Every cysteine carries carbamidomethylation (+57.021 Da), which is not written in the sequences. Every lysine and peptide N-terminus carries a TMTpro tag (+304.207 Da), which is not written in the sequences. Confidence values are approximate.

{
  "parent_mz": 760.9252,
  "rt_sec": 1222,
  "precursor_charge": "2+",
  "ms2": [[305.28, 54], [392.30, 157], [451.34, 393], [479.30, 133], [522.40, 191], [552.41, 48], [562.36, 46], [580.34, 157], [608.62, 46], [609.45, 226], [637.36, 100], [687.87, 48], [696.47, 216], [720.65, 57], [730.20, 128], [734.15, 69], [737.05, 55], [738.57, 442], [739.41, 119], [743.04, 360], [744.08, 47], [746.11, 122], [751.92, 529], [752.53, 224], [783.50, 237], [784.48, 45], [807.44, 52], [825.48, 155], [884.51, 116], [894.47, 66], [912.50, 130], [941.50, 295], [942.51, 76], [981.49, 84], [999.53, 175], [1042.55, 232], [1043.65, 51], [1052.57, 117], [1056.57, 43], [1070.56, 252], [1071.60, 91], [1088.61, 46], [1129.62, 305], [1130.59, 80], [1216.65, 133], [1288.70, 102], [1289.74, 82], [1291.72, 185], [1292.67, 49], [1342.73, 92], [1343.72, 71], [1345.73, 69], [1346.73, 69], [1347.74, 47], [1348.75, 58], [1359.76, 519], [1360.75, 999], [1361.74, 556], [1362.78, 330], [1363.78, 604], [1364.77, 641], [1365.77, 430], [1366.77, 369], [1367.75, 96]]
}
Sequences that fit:
* SSTGTSSSAK, probability 99%
Calculated mass: 1519.8339 Da
Share of listed intensity explained: 44%
Cleavages seen: 9 of 9
Source protein: Cytospin-A (Specc1l, Q2KN99)
Residues: 100-109
Measured neutral mass: 1519.836 Da
Residues whose order the peaks leave open: none
Peak identities:
392.30 → b1
451.34 → y1 or a2
479.30 → b2
522.40 → y2
552.41 → a3
562.36 → b3-H2O
580.34 → b3
609.45 → y3
637.36 → b4
696.47 → y4
738.57 → b5
739.41 → b5 13C
751.92 → prec-H2O(2+)
783.50 → y5
784.48 → y5 13C
807.44 → b6-H2O
825.48 → b6
884.51 → y6
894.47 → b7-H2O
912.50 → b7
941.50 → y7
942.51 → y7 13C
981.49 → b8-H2O
999.53 → b8
1042.55 → y8
1043.65 → y8 13C
1052.57 → b9-H2O
1070.56 → b9
1071.60 → b9 13C
1129.62 → y9
1130.59 → y9 13C

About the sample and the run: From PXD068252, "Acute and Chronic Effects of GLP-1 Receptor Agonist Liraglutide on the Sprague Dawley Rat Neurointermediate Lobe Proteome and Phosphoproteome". Material from Rattus norvegicus was analysed. The sample: material: neurointermediate lobe of pituitary; strain: Sprague Dawley; fraction: 10. The proteins underwent trypsin digestion. Mass spectrometer Orbitrap Fusion Lumos, fragmentation CID. Fragment m/z values are accurate only to about 0.5.